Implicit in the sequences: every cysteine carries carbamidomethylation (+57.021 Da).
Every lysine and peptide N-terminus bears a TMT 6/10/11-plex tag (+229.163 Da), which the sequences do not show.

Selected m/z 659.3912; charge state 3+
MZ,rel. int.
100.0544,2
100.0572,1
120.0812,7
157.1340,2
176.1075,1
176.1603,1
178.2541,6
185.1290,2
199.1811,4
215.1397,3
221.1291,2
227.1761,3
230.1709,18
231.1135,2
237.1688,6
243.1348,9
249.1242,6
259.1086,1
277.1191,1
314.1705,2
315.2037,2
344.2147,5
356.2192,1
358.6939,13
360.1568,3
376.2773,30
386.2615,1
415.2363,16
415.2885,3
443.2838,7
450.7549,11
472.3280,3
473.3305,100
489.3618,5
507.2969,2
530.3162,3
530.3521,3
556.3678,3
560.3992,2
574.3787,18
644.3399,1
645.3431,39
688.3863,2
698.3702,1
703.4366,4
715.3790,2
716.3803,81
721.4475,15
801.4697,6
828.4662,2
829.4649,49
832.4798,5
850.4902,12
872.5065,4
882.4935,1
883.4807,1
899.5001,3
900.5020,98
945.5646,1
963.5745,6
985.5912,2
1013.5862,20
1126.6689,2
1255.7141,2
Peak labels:
| m/z | ion |
|---|---|
| 120.0812 | immonium F |
| 157.1340 | int AL-CO |
| 185.1290 | int AL |
| 199.1811 | int IL-CO |
| 215.1397 | int LQ(+0.98)-CO |
| 221.1291 | int FT-CO |
| 227.1761 | int IL |
| 230.1709 | whole tag |
| 231.1135 | int FT-H2O |
| 237.1688 | y(2)++ |
| 243.1348 | int LQ(+0.98) |
| 249.1242 | int FT |
| 277.1191 | int Q(+0.98)F |
| 344.2147 | b(1)+ |
| 356.2192 | int ILQ(+0.98) |
| 376.2773 | y(1)+ |
| 415.2885 | a(2)+ |
| 443.2838 | b(2)+ |
| 473.3305 | y(2)+ |
| 530.3162 | b(3)+ |
| 556.3678 | y(3)-H2O+ |
| 574.3787 | y(3)+ |
| 645.3431 | b(4)+ |
| 688.3863 | a(5)+ |
| 698.3702 | b(5)-H2O+ |
| 703.4366 | y(4)-H2O+ |
| 716.3803 | b(5)+ |
| 721.4475 | y(4)+ |
| 801.4697 | a(6)+ |
| 829.4649 | b(6)+ |
| 832.4798 | y(5)-H2O+ |
| 850.4902 | y(5)+ |
| 872.5065 | a(7)+ |
| 882.4935 | b(7)-H2O+ |
| 883.4807 | b(7)-NH3+ |
| 900.5020 | b(7)+ |
| 945.5646 | y(6)-H2O+ |
| 963.5745 | y(6)+ |
| 985.5912 | a(8)+ |
| 1013.5862 | b(8)+ |
| 1126.6689 | b(9)+ |
| 1255.7141 | b(10)+ |
Matches:
- NVSDALAILQ(+0.98)FTPK, probability 99%
PTMs: deamidation on Q10 | Elemental formula: C85[13C]8H152N18[15N]2O26 | Calculated mass: 1975.1396 Da | Bonds covered: 13 of 13 | Protein's organism: Desulfitobacterium hafniense | Measured neutral mass: 1975.152 Da | Residues the ladder does not order: none

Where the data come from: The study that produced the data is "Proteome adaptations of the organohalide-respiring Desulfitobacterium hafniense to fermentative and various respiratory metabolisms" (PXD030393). Material from Desulfitobacterium hafniense DCB-2 was analysed. Sample details: strain: DCB-2; material: cells; extract: OFF-Gel peptide fraction; fraction: 02. The peptides result from digestion with trypsin. The instrument was Orbitrap Fusion Lumos, and the fragmentation method was HCD.